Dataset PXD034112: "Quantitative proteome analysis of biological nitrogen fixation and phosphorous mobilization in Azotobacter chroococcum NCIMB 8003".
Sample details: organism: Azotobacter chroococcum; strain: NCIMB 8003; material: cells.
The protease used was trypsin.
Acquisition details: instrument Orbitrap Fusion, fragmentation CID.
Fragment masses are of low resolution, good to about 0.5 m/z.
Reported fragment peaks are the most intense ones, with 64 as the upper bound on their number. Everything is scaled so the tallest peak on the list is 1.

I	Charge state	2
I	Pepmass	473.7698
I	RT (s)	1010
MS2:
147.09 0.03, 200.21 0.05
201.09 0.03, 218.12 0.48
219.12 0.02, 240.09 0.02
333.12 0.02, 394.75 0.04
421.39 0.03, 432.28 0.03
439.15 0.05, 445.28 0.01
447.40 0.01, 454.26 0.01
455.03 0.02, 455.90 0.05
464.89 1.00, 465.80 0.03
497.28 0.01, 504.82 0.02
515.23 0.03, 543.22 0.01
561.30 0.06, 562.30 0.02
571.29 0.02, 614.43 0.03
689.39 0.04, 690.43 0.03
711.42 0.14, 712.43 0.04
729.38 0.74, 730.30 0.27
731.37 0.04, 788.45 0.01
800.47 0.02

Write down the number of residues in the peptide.
9 residues.

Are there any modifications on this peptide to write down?
No, none.

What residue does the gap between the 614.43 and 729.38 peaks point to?
The interval measures 114.95 and matches aspartate (D), residue mass 115.03.

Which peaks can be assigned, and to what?
y1+ +K	147.09
y2+ +A	218.12
y4+ +VD	432.28
y5+ +E	561.30
y6+ +K	689.39
y7++ +V	394.75
b5+	515.23
b6+ +V	614.43
b7+ +D	729.38
b8+ +A	800.47
y2-H2O+	200.21
b3-H2O+	240.09
b5-H2O+	497.28
b7-H2O+	711.42
precursor-H2O++	464.89
y5+ M+1	562.30
b7+ M+1	730.30

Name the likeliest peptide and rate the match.
GTVKEVDAK [almost certain]

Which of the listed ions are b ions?
b5, b6, b7 and b8.

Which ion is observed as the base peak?
The peak at m/z 464.89 comes from precursor-H2O++, that is, the whole peptide after loss of water.